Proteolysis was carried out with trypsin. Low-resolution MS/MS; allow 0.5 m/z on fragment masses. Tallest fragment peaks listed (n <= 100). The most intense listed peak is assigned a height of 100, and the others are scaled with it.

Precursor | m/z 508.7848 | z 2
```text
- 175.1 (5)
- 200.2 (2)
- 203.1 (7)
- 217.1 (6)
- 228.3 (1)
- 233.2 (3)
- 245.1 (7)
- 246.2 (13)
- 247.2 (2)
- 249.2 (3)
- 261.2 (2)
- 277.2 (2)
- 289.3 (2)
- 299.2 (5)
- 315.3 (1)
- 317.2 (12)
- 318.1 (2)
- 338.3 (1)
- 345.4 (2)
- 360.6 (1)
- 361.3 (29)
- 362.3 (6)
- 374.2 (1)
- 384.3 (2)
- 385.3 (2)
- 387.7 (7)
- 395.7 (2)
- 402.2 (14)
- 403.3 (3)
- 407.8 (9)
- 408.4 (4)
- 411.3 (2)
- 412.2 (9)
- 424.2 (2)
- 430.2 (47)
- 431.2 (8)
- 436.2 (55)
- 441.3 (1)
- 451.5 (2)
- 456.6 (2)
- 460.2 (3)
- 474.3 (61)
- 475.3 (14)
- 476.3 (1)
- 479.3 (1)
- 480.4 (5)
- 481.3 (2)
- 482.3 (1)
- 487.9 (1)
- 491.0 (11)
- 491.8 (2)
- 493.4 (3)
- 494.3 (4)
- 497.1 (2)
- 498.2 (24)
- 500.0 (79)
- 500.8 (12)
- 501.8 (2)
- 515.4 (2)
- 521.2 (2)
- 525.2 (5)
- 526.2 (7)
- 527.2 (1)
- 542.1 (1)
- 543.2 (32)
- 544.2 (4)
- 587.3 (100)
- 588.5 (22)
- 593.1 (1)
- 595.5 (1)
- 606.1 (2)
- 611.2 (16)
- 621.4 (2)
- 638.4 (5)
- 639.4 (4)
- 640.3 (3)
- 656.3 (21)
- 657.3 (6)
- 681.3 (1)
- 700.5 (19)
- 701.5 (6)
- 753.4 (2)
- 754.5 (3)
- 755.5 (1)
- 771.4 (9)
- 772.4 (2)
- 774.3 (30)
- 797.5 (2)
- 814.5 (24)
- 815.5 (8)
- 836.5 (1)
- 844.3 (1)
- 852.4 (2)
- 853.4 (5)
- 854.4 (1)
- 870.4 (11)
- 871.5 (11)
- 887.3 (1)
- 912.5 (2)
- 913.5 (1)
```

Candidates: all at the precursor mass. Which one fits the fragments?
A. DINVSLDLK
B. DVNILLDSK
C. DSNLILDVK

C fits best.

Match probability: 99%
Fragment annotation:
ion	m/z
y2	246.2
y3	361.3
y4	474.3
y5	587.3
y6	700.5
y7	814.5
y7++	407.8
b2	203.1
b3	317.2
b4	430.2
b5	543.2
b6	656.3
b7	771.4
b8	870.4
b3-H2O	299.2
b4-H2O	412.2
b5-H2O	525.2
b5-NH3	526.2
b6-H2O	638.4
b8-NH3	853.4
a2	175.1
prec-H2O++	500.0
y3 isotope	362.3
b4 isotope	431.2
y4 isotope	475.3
b5-NH3 isotope	527.2
b5 isotope	544.2
y5 isotope	588.5
b6 isotope	657.3
y6 isotope	701.5
b7 isotope	772.4
y7 isotope	815.5
b8-NH3 isotope	854.4